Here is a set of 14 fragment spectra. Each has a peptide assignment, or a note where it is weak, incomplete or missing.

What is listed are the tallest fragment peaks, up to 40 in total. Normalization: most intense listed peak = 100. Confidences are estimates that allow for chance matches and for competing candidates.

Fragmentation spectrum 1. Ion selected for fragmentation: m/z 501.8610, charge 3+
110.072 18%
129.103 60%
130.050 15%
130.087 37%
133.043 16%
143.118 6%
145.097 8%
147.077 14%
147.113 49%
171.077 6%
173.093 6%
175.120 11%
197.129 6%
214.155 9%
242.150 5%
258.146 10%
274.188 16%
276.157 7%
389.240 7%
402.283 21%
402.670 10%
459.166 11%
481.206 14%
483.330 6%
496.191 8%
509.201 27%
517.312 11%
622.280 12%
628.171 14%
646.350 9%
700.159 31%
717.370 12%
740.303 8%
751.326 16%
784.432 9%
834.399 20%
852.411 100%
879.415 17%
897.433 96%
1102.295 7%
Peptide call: C(+57.02)DSSPDSAEDVRK with a calcium ion in place of two protons (+37.947 Da) (unlocalised)
Confidence in the match: 0.40
Close rivals: none close
Observed mass: 1502.561 Da
Fragment assignments:
110.072 18% (?)
129.103 60% (y1-H2O)
130.050 15% (?)
130.087 37% (y1-NH3)
133.043 16% (a1)
143.118 6% (?)
145.097 8% (?)
147.077 14% (?)
147.113 49% (y1)
171.077 6% (?)
173.093 6% (?)
175.120 11% (?)
197.129 6% (?)
214.155 9% (?)
242.150 5% (?)
258.146 10% (?)
274.188 16% (?)
276.157 7% (?)
389.240 7% (?)
402.283 21% (y3)
402.670 10% (?)
459.166 11% (?)
481.206 14% (?)
483.330 6% (?)
496.191 8% (parent-NH3^3)
509.201 27% (?)
517.312 11% (y4)
622.280 12% (?)
628.171 14% (?)
646.350 9% (y5)
700.159 31% (b6)
717.370 12% (?)
740.303 8% (?)
751.326 16% (?)
784.432 9% (?)
834.399 20% (?)
852.411 100% (?)
879.415 17% (?)
897.433 96% (?)
1102.295 7% (b10)

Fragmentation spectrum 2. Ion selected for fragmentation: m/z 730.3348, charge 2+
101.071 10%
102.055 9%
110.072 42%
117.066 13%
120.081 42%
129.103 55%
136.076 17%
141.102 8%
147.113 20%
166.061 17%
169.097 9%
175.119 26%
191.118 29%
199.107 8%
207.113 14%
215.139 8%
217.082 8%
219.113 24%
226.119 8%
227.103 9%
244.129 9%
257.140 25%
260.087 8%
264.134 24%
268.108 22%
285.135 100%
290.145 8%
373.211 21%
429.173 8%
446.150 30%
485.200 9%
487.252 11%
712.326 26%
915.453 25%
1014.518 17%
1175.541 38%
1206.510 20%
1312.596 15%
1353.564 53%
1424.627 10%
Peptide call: FHC(+57.02)VGGSVQ(+0.98)NPEK
Confidence in the match: 0.45
Close rivals: none close
Observed mass: 1458.655 Da
Fragment assignments:
101.071 10% (?)
102.055 9% (E immonium)
110.072 42% (H immonium)
117.066 13% (?)
120.081 42% (F immonium)
129.103 55% (y1-H2O)
136.076 17% (?)
141.102 8% (?)
147.113 20% (y1)
166.061 17% (?)
169.097 9% (?)
175.119 26% (?)
191.118 29% (?)
199.107 8% (?)
207.113 14% (?)
215.139 8% (?)
217.082 8% (?)
219.113 24% (?)
226.119 8% (GSV-H2O internal)
227.103 9% (?)
244.129 9% (GSV internal)
257.140 25% (a2)
260.087 8% (?)
264.134 24% (?)
268.108 22% (?)
285.135 100% (b2)
290.145 8% (?)
373.211 21% (y3)
429.173 8% (?)
446.150 30% (?)
485.200 9% (?)
487.252 11% (y4)
712.326 26% (?)
915.453 25% (?)
1014.518 17% (?)
1175.541 38% (y11)
1206.510 20% (?)
1312.596 15% (y12)
1353.564 53% (?)
1424.627 10% (?)

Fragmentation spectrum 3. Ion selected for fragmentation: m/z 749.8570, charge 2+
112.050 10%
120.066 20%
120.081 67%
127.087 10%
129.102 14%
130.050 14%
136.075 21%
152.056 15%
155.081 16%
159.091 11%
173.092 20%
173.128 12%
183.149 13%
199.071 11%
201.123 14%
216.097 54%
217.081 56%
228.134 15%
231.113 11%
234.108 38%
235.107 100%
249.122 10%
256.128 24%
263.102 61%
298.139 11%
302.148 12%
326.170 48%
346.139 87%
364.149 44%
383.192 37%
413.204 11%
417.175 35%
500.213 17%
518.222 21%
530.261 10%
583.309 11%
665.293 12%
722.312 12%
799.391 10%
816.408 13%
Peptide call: DFTATFGPLDSLNT
Confidence in the match: 0.90
Close rivals: none close
Error: +0.5 ppm
Share of listed intensity explained: 81%
Observed mass: 1497.699 Da
Fragment assignments:
112.050 10% (?)
120.066 20% (y1)
120.081 67% (F immonium)
127.087 10% (GP-CO internal)
129.102 14% (?)
130.050 14% (?)
136.075 21% (?)
152.056 15% (?)
155.081 16% (GP internal)
159.091 11% (?)
173.092 20% (TA internal)
173.128 12% (SL-CO internal)
183.149 13% (?)
199.071 11% (?)
201.123 14% (SL internal)
216.097 54% (y2-H2O)
217.081 56% (y2-NH3)
228.134 15% (LN internal)
231.113 11% (FT-H2O internal)
234.108 38% (y2)
235.107 100% (a2)
249.122 10% (FT internal)
256.128 24% (?)
263.102 61% (b2)
298.139 11% (?)
302.148 12% (FGP internal)
326.170 48% (PLD internal)
346.139 87% (b3-H2O)
364.149 44% (b3)
383.192 37% (GPLD internal)
413.204 11% (PLDS internal)
417.175 35% (b4-H2O)
500.213 17% (?)
518.222 21% (b5-H2O)
530.261 10% (?)
583.309 11% (?)
665.293 12% (b6-H2O)
722.312 12% (b7-H2O)
799.391 10% (?)
816.408 13% (y8)

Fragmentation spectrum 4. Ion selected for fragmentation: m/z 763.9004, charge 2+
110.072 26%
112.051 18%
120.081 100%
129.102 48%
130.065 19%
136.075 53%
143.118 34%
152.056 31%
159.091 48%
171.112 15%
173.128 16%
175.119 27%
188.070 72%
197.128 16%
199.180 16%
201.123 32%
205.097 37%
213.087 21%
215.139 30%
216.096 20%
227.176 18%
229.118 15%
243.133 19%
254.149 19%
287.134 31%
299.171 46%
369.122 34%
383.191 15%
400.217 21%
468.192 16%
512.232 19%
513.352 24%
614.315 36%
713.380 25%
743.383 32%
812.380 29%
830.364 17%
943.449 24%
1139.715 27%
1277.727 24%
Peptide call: QGIVPAGLTENELW
Confidence in the match: 0.30
Close rivals: none close
Observed mass: 1525.786 Da
Fragment assignments:
110.072 26% (?)
112.051 18% (?)
120.081 100% (?)
129.102 48% (?)
130.065 19% (?)
136.075 53% (?)
143.118 34% (?)
152.056 31% (?)
159.091 48% (W immonium)
171.112 15% (?)
173.128 16% (?)
175.119 27% (?)
188.070 72% (?)
197.128 16% (?)
199.180 16% (?)
201.123 32% (?)
205.097 37% (y1)
213.087 21% (?)
215.139 30% (?)
216.096 20% (?)
227.176 18% (?)
229.118 15% (?)
243.133 19% (?)
254.149 19% (?)
287.134 31% (?)
299.171 46% (b3)
369.122 34% (?)
383.191 15% (?)
400.217 21% (?)
468.192 16% (?)
512.232 19% (?)
513.352 24% (?)
614.315 36% (?)
713.380 25% (?)
743.383 32% (?)
812.380 29% (?)
830.364 17% (?)
943.449 24% (y8-H2O)
1139.715 27% (?)
1277.727 24% (?)

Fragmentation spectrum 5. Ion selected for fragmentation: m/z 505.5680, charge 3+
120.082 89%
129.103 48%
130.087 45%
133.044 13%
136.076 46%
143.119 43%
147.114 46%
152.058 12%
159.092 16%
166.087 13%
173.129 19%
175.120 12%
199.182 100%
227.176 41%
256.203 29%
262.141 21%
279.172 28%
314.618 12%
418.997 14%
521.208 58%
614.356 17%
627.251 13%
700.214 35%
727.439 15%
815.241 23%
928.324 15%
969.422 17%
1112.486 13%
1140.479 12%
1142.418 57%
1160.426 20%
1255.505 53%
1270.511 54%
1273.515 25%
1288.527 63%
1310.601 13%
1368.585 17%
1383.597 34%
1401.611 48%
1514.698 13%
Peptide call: LIC(+57.02)C(+57.02)DILDVLDK and a calcium ion in place of two protons (+37.947 Da), position not fixed by the fragments
Confidence in the match: 0.40
Close rivals: none close
Observed mass: 1513.682 Da
Fragment assignments:
120.082 89% (?)
129.103 48% (y1-H2O)
130.087 45% (y1-NH3)
133.044 13% (C(cam) immonium)
136.076 46% (?)
143.119 43% (?)
147.114 46% (y1)
152.058 12% (?)
159.092 16% (?)
166.087 13% (?)
173.129 19% (?)
175.120 12% (?)
199.182 100% (a2)
227.176 41% (b2)
256.203 29% (?)
262.141 21% (y2)
279.172 28% (?)
314.618 12% (?)
418.997 14% (?)
521.208 58% (?)
614.356 17% (?)
627.251 13% (?)
700.214 35% (?)
727.439 15% (?)
815.241 23% (?)
928.324 15% (?)
969.422 17% (?)
1112.486 13% (a9)
1140.479 12% (b9)
1142.418 57% (?)
1160.426 20% (?)
1255.505 53% (?)
1270.511 54% (y10-H2O)
1273.515 25% (?)
1288.527 63% (y10)
1310.601 13% (?)
1368.585 17% (b11)
1383.597 34% (y11-H2O)
1401.611 48% (y11)
1514.698 13% (parent)

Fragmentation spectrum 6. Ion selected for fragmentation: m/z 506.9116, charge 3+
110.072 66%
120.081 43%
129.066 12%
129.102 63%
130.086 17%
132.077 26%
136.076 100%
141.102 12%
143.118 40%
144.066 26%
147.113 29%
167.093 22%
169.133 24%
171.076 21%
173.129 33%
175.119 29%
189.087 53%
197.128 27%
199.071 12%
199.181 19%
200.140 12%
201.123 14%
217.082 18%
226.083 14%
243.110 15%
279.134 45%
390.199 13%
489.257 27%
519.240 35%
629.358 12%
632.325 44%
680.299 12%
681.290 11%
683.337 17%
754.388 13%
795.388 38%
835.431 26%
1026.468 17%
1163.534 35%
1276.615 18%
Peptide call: NQLHDEVH(+57.02)QWR
Confidence in the match: 0.75
Close rivals: none close
Observed mass: 1517.713 Da
Fragment assignments:
110.072 66% (H immonium)
120.081 43% (?)
129.066 12% (?)
129.102 63% (?)
130.086 17% (?)
132.077 26% (?)
136.076 100% (?)
141.102 12% (?)
143.118 40% (?)
144.066 26% (?)
147.113 29% (?)
167.093 22% (?)
169.133 24% (?)
171.076 21% (?)
173.129 33% (?)
175.119 29% (y1)
189.087 53% (?)
197.128 27% (?)
199.071 12% (?)
199.181 19% (?)
200.140 12% (?)
201.123 14% (?)
217.082 18% (?)
226.083 14% (b2-NH3)
243.110 15% (b2)
279.134 45% (?)
390.199 13% (?)
489.257 27% (y3)
519.240 35% (?)
629.358 12% (?)
632.325 44% (?)
680.299 12% (?)
681.290 11% (?)
683.337 17% (y4)
754.388 13% (?)
795.388 38% (?)
835.431 26% (?)
1026.468 17% (y7)
1163.534 35% (y8)
1276.615 18% (y9)

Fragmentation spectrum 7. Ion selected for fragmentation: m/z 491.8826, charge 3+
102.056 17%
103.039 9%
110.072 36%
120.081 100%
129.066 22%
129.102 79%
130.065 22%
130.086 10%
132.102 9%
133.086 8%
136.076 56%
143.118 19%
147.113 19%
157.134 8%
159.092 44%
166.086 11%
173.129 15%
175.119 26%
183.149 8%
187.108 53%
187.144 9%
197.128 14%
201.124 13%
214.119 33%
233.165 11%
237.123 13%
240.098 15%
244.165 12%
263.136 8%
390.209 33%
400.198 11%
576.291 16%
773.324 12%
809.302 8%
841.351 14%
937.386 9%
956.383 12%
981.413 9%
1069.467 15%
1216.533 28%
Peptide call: EQFLDGDAWTNR and a sodium ion in place of a proton (+21.982 Da), position not fixed by the fragments
Confidence in the match: 0.90
Close rivals: none close
Observed mass: 1472.626 Da
Fragment assignments:
102.056 17% (a1)
103.039 9% (?)
110.072 36% (?)
120.081 100% (F immonium)
129.066 22% (?)
129.102 79% (?)
130.065 22% (?)
130.086 10% (?)
132.102 9% (?)
133.086 8% (?)
136.076 56% (?)
143.118 19% (?)
147.113 19% (?)
157.134 8% (?)
159.092 44% (W immonium)
166.086 11% (?)
173.129 15% (?)
175.119 26% (y1)
183.149 8% (?)
187.108 53% (?)
187.144 9% (?)
197.128 14% (?)
201.124 13% (?)
214.119 33% (?)
233.165 11% (?)
237.123 13% (?)
240.098 15% (b2-H2O)
244.165 12% (?)
263.136 8% (?)
390.209 33% (y3)
400.198 11% (?)
576.291 16% (y4)
773.324 12% (?)
809.302 8% (b7-H2O)
841.351 14% (y7)
937.386 9% (?)
956.383 12% (y8)
981.413 9% (?)
1069.467 15% (y9)
1216.533 28% (y10)

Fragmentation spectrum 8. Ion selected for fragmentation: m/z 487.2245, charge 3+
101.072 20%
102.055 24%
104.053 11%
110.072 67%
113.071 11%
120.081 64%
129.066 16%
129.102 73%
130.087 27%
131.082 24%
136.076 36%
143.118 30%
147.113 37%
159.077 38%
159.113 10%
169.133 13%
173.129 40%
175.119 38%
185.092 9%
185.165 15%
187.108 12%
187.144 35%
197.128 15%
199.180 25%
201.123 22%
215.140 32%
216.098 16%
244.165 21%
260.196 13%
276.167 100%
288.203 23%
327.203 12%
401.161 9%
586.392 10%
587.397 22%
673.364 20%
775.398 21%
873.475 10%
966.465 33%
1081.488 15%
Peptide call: TGTITTFEHAHNM
Confidence in the match: 0.20
Close rivals: TNYNDRYDEIR selected as M+1 (0.15)
Observed mass: 1458.652 Da
Fragment assignments, assuming the first:
101.072 20% (?)
102.055 24% (E immonium)
104.053 11% (M immonium)
110.072 67% (H immonium)
113.071 11% (?)
120.081 64% (F immonium)
129.066 16% (?)
129.102 73% (?)
130.087 27% (?)
131.082 24% (a2)
136.076 36% (?)
143.118 30% (?)
147.113 37% (?)
159.077 38% (b2)
159.113 10% (?)
169.133 13% (?)
173.129 40% (?)
175.119 38% (?)
185.092 9% (?)
185.165 15% (?)
187.108 12% (?)
187.144 35% (?)
197.128 15% (?)
199.180 25% (?)
201.123 22% (?)
215.140 32% (?)
216.098 16% (?)
244.165 21% (?)
260.196 13% (?)
276.167 100% (?)
288.203 23% (?)
327.203 12% (?)
401.161 9% (y3)
586.392 10% (?)
587.397 22% (?)
673.364 20% (?)
775.398 21% (?)
873.475 10% (?)
966.465 33% (?)
1081.488 15% (?)

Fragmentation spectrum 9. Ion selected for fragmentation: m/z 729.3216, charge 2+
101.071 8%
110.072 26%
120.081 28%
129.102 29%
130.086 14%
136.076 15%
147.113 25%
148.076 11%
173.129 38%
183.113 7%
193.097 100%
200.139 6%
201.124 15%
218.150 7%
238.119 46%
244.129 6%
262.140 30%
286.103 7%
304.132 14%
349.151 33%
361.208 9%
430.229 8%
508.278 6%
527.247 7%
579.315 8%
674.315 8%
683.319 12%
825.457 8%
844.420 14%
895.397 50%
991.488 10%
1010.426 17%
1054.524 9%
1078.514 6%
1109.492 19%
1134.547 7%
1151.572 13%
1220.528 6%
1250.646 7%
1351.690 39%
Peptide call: (+57.02)-YQVDPDAC(+57.02)FSAK
Confidence in the match: 0.75
Close rivals: none close
Observed mass: 1456.629 Da
Fragment assignments:
101.071 8% (Q immonium)
110.072 26% (?)
120.081 28% (F immonium)
129.102 29% (y1-H2O)
130.086 14% (y1-NH3)
136.076 15% (Y immonium)
147.113 25% (y1)
148.076 11% (?)
173.129 38% (?)
183.113 7% (?)
193.097 100% (a1)
200.139 6% (y2-H2O)
201.124 15% (y2-NH3)
218.150 7% (y2)
238.119 46% (?)
244.129 6% (?)
262.140 30% (?)
286.103 7% (?)
304.132 14% (?)
349.151 33% (b2)
361.208 9% (?)
430.229 8% (?)
508.278 6% (?)
527.247 7% (?)
579.315 8% (?)
674.315 8% (?)
683.319 12% (y6)
825.457 8% (?)
844.420 14% (?)
895.397 50% (y8)
991.488 10% (?)
1010.426 17% (y9)
1054.524 9% (?)
1078.514 6% (?)
1109.492 19% (y10)
1134.547 7% (?)
1151.572 13% (?)
1220.528 6% (y11-NH3)
1250.646 7% (?)
1351.690 39% (?)

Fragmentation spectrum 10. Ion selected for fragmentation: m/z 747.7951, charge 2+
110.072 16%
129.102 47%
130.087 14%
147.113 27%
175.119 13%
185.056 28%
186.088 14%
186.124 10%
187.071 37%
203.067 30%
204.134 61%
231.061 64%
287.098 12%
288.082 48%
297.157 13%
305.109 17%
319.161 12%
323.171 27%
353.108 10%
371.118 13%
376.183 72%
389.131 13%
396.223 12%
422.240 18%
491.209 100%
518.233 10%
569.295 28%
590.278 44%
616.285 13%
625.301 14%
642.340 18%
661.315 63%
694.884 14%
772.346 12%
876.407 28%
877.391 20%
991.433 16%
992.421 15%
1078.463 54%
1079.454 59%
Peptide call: DDGQ(+0.98)SDSQAVDGDGK
Confidence in the match: 0.90
Close rivals: DDGQSDSQ(+0.98)AVDGDGK (0.05)
Error: +0.2 ppm
Share of listed intensity explained: 66%
Observed mass: 1493.576 Da
Fragment assignments, assuming the first:
110.072 16% (?)
129.102 47% (y1-H2O)
130.087 14% (y1-NH3)
147.113 27% (y1)
175.119 13% (?)
185.056 28% (?)
186.088 14% (?)
186.124 10% (y2-H2O)
187.071 37% (GQ(+0.98) internal)
203.067 30% (a2)
204.134 61% (y2)
231.061 64% (b2)
287.098 12% (?)
288.082 48% (b3)
297.157 13% (?)
305.109 17% (?)
319.161 12% (y3)
323.171 27% (?)
353.108 10% (?)
371.118 13% (?)
376.183 72% (y4)
389.131 13% (DGQ(+0.98)S internal)
396.223 12% (?)
422.240 18% (?)
491.209 100% (y5)
518.233 10% (?)
569.295 28% (?)
590.278 44% (y6)
616.285 13% (?)
625.301 14% (?)
642.340 18% (?)
661.315 63% (y7)
694.884 14% (?)
772.346 12% (y8-NH3)
876.407 28% (y9)
877.391 20% (?)
991.433 16% (y10)
992.421 15% (?)
1078.463 54% (y11)
1079.454 59% (?)

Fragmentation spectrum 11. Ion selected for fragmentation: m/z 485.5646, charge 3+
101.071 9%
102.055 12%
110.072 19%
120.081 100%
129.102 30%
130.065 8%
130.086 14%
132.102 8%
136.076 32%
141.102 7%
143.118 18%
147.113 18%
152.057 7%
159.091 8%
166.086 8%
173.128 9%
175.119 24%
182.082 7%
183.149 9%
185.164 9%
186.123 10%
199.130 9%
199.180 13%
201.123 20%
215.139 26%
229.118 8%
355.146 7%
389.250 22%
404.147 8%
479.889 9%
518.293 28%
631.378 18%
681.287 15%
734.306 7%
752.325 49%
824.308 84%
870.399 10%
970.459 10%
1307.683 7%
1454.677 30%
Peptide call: NSNILEDLETLR, carrying a calcium ion in place of two protons (+37.947 Da) at an undetermined site
Confidence in the match: 0.40
Close rivals: none close
Observed mass: 1453.672 Da
Fragment assignments:
101.071 9% (?)
102.055 12% (E immonium)
110.072 19% (?)
120.081 100% (?)
129.102 30% (?)
130.065 8% (?)
130.086 14% (?)
132.102 8% (?)
136.076 32% (?)
141.102 7% (?)
143.118 18% (?)
147.113 18% (?)
152.057 7% (?)
159.091 8% (?)
166.086 8% (?)
173.128 9% (?)
175.119 24% (y1)
182.082 7% (?)
183.149 9% (?)
185.164 9% (?)
186.123 10% (y3-H2O^2)
199.130 9% (?)
199.180 13% (?)
201.123 20% (?)
215.139 26% (?)
229.118 8% (?)
355.146 7% (?)
389.250 22% (y3)
404.147 8% (?)
479.889 9% (parent-NH3^3)
518.293 28% (y4)
631.378 18% (y5)
681.287 15% (?)
734.306 7% (?)
752.325 49% (?)
824.308 84% (b7)
870.399 10% (?)
970.459 10% (?)
1307.683 7% (?)
1454.677 30% (parent)

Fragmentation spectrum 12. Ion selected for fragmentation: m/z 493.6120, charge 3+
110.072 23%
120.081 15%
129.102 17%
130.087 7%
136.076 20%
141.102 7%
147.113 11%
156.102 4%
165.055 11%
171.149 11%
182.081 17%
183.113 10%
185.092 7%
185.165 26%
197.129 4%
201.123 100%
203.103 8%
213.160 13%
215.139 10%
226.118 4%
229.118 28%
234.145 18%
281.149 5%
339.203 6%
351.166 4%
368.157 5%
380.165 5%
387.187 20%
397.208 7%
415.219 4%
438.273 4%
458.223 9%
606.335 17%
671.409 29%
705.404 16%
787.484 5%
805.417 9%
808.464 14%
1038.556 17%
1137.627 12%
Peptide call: DLLVTEHPQLVSK
Confidence in the match: 0.99
Close rivals: none close
Error: +0.1 ppm
Share of listed intensity explained: 61%
Observed mass: 1477.814 Da
Fragment assignments:
110.072 23% (H immonium)
120.081 15% (?)
129.102 17% (y1-H2O)
130.087 7% (y1-NH3)
136.076 20% (?)
141.102 7% (?)
147.113 11% (y1)
156.102 4% (?)
165.055 11% (?)
171.149 11% (?)
182.081 17% (?)
183.113 10% (?)
185.092 7% (?)
185.165 26% (LV-CO internal)
197.129 4% (?)
201.123 100% (a2)
203.103 8% (?)
213.160 13% (LV internal)
215.139 10% (y4-NH3^2)
226.118 4% (PQ internal)
229.118 28% (b2)
234.145 18% (y2)
281.149 5% (?)
339.203 6% (PQL internal)
351.166 4% (?)
368.157 5% (TEH internal)
380.165 5% (?)
387.187 20% (?)
397.208 7% (?)
415.219 4% (?)
438.273 4% (PQLV internal)
458.223 9% (?)
606.335 17% (?)
671.409 29% (y6)
705.404 16% (?)
787.484 5% (?)
805.417 9% (?)
808.464 14% (y7)
1038.556 17% (y9)
1137.627 12% (y10)

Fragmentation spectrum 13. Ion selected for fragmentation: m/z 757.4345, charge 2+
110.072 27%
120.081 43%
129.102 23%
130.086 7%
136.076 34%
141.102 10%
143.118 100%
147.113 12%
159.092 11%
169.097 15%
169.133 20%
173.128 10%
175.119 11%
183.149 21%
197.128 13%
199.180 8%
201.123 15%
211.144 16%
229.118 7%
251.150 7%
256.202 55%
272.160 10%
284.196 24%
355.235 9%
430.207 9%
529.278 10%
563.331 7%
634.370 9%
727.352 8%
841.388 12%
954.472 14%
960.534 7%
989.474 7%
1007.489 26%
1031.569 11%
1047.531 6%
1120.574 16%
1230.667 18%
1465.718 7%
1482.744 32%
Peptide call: (+57.02)-ILAQATSDLVNAIK
Confidence in the match: 0.35
Close rivals: none close
Observed mass: 1512.854 Da
Fragment assignments:
110.072 27% (?)
120.081 43% (?)
129.102 23% (y1-H2O)
130.086 7% (y1-NH3)
136.076 34% (?)
141.102 10% (?)
143.118 100% (a1)
147.113 12% (y1)
159.092 11% (?)
169.097 15% (?)
169.133 20% (?)
173.128 10% (?)
175.119 11% (?)
183.149 21% (?)
197.128 13% (?)
199.180 8% (?)
201.123 15% (?)
211.144 16% (?)
229.118 7% (?)
251.150 7% (?)
256.202 55% (a2)
272.160 10% (?)
284.196 24% (b2)
355.235 9% (b3)
430.207 9% (?)
529.278 10% (?)
563.331 7% (?)
634.370 9% (?)
727.352 8% (?)
841.388 12% (?)
954.472 14% (?)
960.534 7% (y9)
989.474 7% (?)
1007.489 26% (?)
1031.569 11% (y10)
1047.531 6% (?)
1120.574 16% (?)
1230.667 18% (y12)
1465.718 7% (?)
1482.744 32% (?)

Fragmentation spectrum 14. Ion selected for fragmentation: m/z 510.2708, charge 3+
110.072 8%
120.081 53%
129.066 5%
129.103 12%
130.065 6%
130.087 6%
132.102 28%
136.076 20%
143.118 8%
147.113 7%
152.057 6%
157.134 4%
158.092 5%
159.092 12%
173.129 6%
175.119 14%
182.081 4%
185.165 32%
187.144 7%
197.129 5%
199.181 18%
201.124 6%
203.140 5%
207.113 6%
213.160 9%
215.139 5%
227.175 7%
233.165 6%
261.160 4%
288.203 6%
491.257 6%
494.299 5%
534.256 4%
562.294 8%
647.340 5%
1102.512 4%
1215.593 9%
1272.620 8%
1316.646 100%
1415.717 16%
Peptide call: LVTLEEFLASTQR with a sodium ion in place of a proton (+21.982 Da) (unlocalised)
Confidence in the match: 0.90
Close rivals: none close
Observed mass: 1527.791 Da
Fragment assignments:
110.072 8% (?)
120.081 53% (F immonium)
129.066 5% (?)
129.103 12% (?)
130.065 6% (?)
130.087 6% (?)
132.102 28% (?)
136.076 20% (?)
143.118 8% (?)
147.113 7% (?)
152.057 6% (?)
157.134 4% (?)
158.092 5% (y1-NH3)
159.092 12% (?)
173.129 6% (VT-CO internal)
175.119 14% (y1)
182.081 4% (?)
185.165 32% (a2)
187.144 7% (TL-CO internal)
197.129 5% (TL-H2O internal)
199.181 18% (?)
201.124 6% (VT internal)
203.140 5% (?)
207.113 6% (?)
213.160 9% (b2)
215.139 5% (TL internal)
227.175 7% (?)
233.165 6% (FL-CO internal)
261.160 4% (FL internal)
288.203 6% (?)
491.257 6% (y4)
494.299 5% (?)
534.256 4% (?)
562.294 8% (y5)
647.340 5% (?)
1102.512 4% (y9)
1215.593 9% (y10)
1272.620 8% (?)
1316.646 100% (y11)
1415.717 16% (y12)

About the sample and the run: In terms of species, the sample is from Mus musculus. Enzymatic digestion was performed using trypsin. Mass spectrometer: timsTOF. Charge deconvolution was applied to those fragments whose charge was readable.